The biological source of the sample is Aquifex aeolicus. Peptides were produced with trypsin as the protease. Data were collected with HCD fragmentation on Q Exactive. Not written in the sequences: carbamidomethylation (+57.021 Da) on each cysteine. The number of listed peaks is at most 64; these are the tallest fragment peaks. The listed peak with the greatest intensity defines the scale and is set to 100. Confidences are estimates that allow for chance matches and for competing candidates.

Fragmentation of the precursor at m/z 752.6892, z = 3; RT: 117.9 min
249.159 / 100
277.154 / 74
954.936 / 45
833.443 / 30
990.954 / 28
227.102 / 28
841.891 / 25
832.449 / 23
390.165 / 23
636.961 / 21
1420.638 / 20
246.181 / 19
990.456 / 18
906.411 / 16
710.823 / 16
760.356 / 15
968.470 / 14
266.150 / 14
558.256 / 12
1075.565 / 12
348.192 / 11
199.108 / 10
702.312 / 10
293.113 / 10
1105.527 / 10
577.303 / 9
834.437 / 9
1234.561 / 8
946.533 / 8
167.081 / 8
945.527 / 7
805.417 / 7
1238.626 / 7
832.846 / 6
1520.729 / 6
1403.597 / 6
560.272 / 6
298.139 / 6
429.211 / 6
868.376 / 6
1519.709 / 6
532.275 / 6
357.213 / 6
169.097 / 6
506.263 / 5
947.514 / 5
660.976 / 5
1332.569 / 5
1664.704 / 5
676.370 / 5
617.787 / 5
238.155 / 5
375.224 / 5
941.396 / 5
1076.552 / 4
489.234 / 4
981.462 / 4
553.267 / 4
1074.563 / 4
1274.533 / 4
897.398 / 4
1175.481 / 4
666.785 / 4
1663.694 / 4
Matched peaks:
246.18 → y2
375.22 → y3
506.26 → y4
577.30 → y5
676.37 → y6
805.42 → y7
968.47 → y8
1105.53 → y9
553.27 → y9 2+
617.79 → y10 2+
1420.64 → y12
710.82 → y12 2+
1519.71 → y13
760.36 → y13 2+
841.89 → y14 2+
906.41 → y15 2+
954.94 → y16 2+
636.96 → y16 3+
990.46 → y17 2+
277.15 → b2
348.19 → b3
357.21 → y3-H2O
489.23 → y4-NH3
560.27 → y5-NH3
702.31 → y12-NH3 2+
897.40 → y15-H2O 2+
249.16 → a2
169.10 → internal-AP
199.11 → internal-PE-CO
227.10 → internal-PE
293.11 → internal-EY
298.14 → internal-APE
390.17 → internal-PEY
990.95 → y17 2+ iso1
Top hit: YLAPEYVGEEHYEVAMEVK
Assignment confidence: 99%
Alternative assignments: n/a
Mods: none | Theoretical neutral mass: 2255.0456 Da | Error: +0.1 ppm | Share of listed intensity explained: 72% | Bond coverage: 15 of 18 | Protein: ATP synthase subunit beta (atpD, O67828) | Observed mass: 2255.046 Da